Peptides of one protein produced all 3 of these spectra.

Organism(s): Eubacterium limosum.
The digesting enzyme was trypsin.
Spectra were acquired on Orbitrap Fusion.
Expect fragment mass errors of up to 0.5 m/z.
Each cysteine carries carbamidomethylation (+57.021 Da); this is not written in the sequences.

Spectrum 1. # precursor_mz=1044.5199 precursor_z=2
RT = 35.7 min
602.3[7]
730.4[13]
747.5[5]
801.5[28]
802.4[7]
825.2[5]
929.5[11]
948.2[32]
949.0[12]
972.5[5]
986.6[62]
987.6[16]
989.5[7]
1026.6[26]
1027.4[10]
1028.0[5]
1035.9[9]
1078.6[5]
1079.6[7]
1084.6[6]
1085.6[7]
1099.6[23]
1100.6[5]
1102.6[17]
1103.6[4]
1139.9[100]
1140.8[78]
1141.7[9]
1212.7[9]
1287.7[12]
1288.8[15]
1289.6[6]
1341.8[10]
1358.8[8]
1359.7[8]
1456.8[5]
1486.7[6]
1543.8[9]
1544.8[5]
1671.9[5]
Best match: SPVNFSDELLGQAQNALER
ID confidence: 0.99
Explained peaks:
986.6,y9
801.5,y7
1099.6,y10
1102.6,b10
987.6,y9+i
730.4,y6
1287.7,b12
929.5,y8
1341.8,y12
1543.8,y14
1212.7,y11
1035.9,prec-H2O^2
1359.7,b13+i
1358.8,b13
602.3,y5
1085.6,b10-NH3
989.5,b9
802.4,y7+i
1486.7,b14
1084.6,b10-H2O
1100.6,y10+i
747.5,b7
1456.8,y13
1671.9,b16
972.5,b9-NH3
1544.8,y14+i
1103.6,b10+i

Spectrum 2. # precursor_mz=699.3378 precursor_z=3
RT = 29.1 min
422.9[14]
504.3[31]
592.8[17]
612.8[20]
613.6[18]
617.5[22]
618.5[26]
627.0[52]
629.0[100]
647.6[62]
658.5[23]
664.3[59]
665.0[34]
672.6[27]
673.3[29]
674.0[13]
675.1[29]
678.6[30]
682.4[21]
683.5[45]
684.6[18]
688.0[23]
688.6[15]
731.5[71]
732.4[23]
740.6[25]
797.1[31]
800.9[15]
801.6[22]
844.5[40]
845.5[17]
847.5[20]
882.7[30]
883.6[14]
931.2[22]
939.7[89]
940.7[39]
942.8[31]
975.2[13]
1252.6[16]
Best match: FANYWVHNGYININNEK
ID confidence: 0.99
Explained peaks:
939.7,y15^2
731.5,y6
664.3,b5-H2O
627.0,b10^2 or y15^3
683.5,b11^2
844.5,y7
797.1,b13^2
504.3,y4
882.7,y14^2
740.6,b12^2
732.4,y6+i
658.5,y11^2
617.5,y5
682.4,b5
845.5,y7+i
1252.6,b10
800.9,y13^2
422.9,y7^2
975.2,y16^2

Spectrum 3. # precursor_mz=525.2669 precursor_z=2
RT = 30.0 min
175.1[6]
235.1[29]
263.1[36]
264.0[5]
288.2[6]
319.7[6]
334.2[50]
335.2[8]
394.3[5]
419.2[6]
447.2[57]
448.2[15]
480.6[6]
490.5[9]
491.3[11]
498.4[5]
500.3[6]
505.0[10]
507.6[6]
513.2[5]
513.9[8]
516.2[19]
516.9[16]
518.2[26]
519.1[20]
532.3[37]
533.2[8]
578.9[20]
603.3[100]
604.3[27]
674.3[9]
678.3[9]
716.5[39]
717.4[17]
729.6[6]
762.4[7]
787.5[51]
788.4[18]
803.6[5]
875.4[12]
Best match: DFALADEIR
ID confidence: 0.99
Explained peaks:
603.3,y5
447.2,b4
787.5,y7
334.2,b3
716.5,y6
532.3,y4
263.1,b2
235.1,a2
604.3,y5+i
518.2,b5
516.2,prec-H2O^2
788.4,y7+i
717.4,y6+i
448.2,b4+i
875.4,b8
533.2,y4+i
762.4,b7
288.2,y2
175.1,y1
419.2,a4
500.3,b5-H2O
394.3,y7^2

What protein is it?
Cysteine--tRNA ligase (cysS, A0AAC9QVI0).

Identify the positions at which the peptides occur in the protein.
FANYWVHNGYININNEK (248-264), SPVNFSDELLGQAQNALER (298-316), DFALADEIR (435-443).

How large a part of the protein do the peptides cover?
10% of the protein: 45 of 465 residues.